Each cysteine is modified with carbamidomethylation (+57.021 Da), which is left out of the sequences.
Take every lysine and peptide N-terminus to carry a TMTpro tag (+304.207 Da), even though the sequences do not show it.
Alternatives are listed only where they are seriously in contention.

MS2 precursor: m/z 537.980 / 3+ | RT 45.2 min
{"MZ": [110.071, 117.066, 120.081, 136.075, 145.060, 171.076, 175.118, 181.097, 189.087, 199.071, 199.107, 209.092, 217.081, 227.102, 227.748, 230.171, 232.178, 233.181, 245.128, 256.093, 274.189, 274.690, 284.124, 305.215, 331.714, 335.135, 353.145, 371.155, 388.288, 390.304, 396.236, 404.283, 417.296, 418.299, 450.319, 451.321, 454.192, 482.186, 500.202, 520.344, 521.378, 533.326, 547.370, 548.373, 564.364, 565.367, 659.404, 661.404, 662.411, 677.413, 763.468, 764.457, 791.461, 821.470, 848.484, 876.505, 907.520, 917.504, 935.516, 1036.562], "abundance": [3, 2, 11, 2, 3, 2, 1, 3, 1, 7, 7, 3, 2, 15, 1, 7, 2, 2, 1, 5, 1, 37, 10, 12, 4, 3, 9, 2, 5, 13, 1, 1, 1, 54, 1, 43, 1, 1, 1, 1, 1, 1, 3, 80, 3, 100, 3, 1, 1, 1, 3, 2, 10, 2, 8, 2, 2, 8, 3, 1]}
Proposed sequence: IFPEGSEPK
ID confidence: very high
PTMs: only the fixed ones
Molecular formula: C62[13C]14H120N12[15N]4O21
Matched intensity: 86%
Bond coverage: 7 of 8
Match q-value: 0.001
Species: Homo sapiens
Precursor neutral mass: 1610.918 Da
Order taken from the database: P3-E4
Assigned peaks: {"451.32": "y1", "548.37": "y2", "274.69": "y2^2+", "677.41": "y3", "821.47": "y5", "418.30": "b1", "565.37": "b2", "791.46": "b4", "848.48": "b5", "935.52": "b6", "659.40": "y3-H2O", "917.50": "b6-H2O", "390.30": "a1", "763.47": "a4", "907.52": "a6", "117.07": "int GS-CO", "145.06": "int GS", "189.09": "int SE-CO", "199.07": "int SE-H2O", "199.11": "int PE-CO", "209.09": "int PE-H2O", "217.08": "int SE", "227.10": "int PE", "245.13": "int FP", "284.12": "int PEG", "371.16": "int PEGS", "500.20": "int PEGSE", "120.08": "immonium F", "305.22": "cleaved tag"}

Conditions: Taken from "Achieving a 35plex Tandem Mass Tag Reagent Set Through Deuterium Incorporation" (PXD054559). The sample material stems from Homo sapiens. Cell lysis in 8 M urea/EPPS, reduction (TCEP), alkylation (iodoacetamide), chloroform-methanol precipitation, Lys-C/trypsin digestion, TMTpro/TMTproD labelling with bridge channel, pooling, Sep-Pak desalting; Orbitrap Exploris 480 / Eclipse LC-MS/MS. The sample: material: cells. Peptides were produced with trypsin as the protease. Method used for fragmentation: HCD.